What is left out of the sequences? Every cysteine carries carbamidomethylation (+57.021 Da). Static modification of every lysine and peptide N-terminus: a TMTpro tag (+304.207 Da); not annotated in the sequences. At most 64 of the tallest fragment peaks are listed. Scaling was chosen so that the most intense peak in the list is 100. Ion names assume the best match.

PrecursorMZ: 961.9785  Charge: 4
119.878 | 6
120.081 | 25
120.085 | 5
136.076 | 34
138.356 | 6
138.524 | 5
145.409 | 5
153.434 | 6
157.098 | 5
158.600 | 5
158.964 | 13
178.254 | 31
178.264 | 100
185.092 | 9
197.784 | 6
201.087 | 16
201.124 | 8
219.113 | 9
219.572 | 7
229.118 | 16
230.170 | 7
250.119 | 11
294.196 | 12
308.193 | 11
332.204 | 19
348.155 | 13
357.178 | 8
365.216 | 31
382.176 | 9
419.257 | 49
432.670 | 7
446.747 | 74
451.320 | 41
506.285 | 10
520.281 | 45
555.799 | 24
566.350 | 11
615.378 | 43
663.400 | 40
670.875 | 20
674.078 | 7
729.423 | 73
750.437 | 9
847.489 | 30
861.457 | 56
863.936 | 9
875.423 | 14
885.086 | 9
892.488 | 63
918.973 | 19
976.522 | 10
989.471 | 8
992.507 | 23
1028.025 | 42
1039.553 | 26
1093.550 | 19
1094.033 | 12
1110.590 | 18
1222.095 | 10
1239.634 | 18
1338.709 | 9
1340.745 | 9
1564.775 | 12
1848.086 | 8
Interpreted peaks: 120.081 = F immonium, 136.076 = Y immonium, 157.098 = internal-PS-CO, 185.092 = internal-PS, 201.087 = internal-AE, 201.124 = internal-EV-CO, 219.113 = internal-FA, 229.118 = internal-EV, 332.204 = y3(2+), 348.155 = internal-FAE, 357.178 = internal-VEQ, 365.216 = internal-PPGI, 382.176 = internal-YFA, 419.257 = b1, 451.320 = y1, 566.350 = y2, 615.378 = b3, 663.400 = y3, 670.875 = y10(2+), 729.423 = b4, 750.437 = y4, 847.489 = y5, 892.488 = b5, 976.522 = y6, 1039.553 = b6, 1110.590 = b7, 1239.634 = b8, 1338.709 = b9, 1340.745 = y10
Ranking:
1) NPVNYFAEVEQMAFDPSNM(ox)PPGIEPSPDK (medium, 70%)
2) NPVNYFAEVEQM(ox)AFDPSNMPPGIEPSPDK (very low, 30%)
Positional isomers that this scan does not fully resolve.
Species: Mus musculus
Observed mass: 3843.885 Da

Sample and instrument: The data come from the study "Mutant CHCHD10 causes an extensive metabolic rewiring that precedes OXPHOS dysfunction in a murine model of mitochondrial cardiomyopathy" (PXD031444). The sample under study is from Mus musculus. Sample details: material: heart. Protease: trypsin. MS instrument: Orbitrap Fusion Lumos | fragmentation: HCD.